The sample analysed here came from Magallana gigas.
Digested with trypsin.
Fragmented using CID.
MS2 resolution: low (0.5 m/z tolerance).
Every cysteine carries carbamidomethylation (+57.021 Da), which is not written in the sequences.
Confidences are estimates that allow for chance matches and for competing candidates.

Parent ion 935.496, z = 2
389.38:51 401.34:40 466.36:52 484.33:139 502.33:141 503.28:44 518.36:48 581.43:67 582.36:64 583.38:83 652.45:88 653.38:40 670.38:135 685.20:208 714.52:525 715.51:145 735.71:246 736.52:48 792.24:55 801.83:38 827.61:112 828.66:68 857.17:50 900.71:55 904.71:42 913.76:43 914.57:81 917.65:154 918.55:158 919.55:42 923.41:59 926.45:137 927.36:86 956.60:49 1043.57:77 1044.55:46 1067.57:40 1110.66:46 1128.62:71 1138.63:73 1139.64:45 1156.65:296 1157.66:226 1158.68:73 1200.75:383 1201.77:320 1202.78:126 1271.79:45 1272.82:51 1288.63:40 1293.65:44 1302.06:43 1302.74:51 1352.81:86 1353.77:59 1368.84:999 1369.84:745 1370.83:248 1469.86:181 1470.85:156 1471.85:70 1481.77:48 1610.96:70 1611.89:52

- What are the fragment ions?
  389.38 y3 +EKI
518.36 y4 +E
714.52 y6 +PV
827.61 y7 +L
956.60 y8 +E
1200.75 y10 +PF
1271.79 y11 +A
1368.84 y12 +P
685.20 y12(2+)
1469.86 y13 +T
735.71 y13(2+)
792.24 y14(2+) +I
401.34 b4
502.33 b5 +T
670.38 b7 +PA
914.57 b9 +PF
1043.57 b10 +E
1156.65 b11 +L
1352.81 b13 +PV
1481.77 b14 +E
1610.96 b15 +E
484.33 b5-H2O
581.43 b6-H2O
652.45 b7-H2O
1138.63 b11-H2O
1128.62 a11
926.45 precursor-H2O(2+)
503.28 b5 13C
715.51 y6 13C
828.66 y7 13C
1044.55 b10 13C
1139.64 b11-H2O 13C
1157.66 b11 13C
1201.77 y10 13C
1353.77 b13 13C
1369.84 y12 13C
1470.85 y13 13C
1611.89 b15 13C

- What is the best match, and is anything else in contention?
  TGEITPAPFELPVEEKI
Probability correct: 0.99
Runners-up: none

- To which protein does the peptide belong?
  Heat shock 70 kDa protein 12A (A0A8W8NDG7), residues 584 to 600 (shared; other genes: 3).

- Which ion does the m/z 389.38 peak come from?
  m/z 389.38 is due to y3, that is, the last 3 residues (EKI), charge 1+.

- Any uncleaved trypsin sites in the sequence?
  Yes, 1: after K16.

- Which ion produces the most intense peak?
  Assignment for m/z 1368.84: y12, i.e. the last 12 residues (PAPFELPVEEKI), charge 1+.